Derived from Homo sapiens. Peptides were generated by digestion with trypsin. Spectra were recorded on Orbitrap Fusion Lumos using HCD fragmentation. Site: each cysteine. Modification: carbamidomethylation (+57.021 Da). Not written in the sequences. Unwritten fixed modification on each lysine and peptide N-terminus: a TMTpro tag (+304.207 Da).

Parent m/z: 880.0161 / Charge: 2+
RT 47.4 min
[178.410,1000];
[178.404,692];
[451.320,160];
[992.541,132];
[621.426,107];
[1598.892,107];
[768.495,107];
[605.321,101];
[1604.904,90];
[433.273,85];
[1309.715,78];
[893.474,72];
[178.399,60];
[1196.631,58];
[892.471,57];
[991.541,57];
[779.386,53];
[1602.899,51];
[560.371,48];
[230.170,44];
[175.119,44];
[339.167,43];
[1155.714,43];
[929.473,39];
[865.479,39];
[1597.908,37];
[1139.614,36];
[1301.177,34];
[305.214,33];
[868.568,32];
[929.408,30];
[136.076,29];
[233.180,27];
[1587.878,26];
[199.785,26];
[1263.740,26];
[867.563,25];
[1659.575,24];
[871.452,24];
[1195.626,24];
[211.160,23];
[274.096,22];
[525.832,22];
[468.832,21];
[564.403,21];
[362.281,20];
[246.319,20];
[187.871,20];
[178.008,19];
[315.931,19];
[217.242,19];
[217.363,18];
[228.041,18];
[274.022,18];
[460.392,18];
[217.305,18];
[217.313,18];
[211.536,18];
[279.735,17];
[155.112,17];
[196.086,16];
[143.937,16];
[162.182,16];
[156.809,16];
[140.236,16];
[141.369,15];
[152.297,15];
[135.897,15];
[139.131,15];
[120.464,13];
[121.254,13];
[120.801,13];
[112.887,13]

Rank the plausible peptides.
1. QGDSSLVFGIK - 99%

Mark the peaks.
451.320 → y1+
564.403 → y2+
621.426 → y3+
768.495 → y4+
867.563 → y5+
433.273 → b1+
605.321 → b3+
779.386 → b5+
892.471 → b6+
991.541 → b7+
1195.626 → b9+
525.832 → y7-NH3++
305.214 → whole tag

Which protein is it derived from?
DNA-directed RNA polymerase I subunit RPA2 (POLR1B, Q9H9Y6), residues 787 to 797.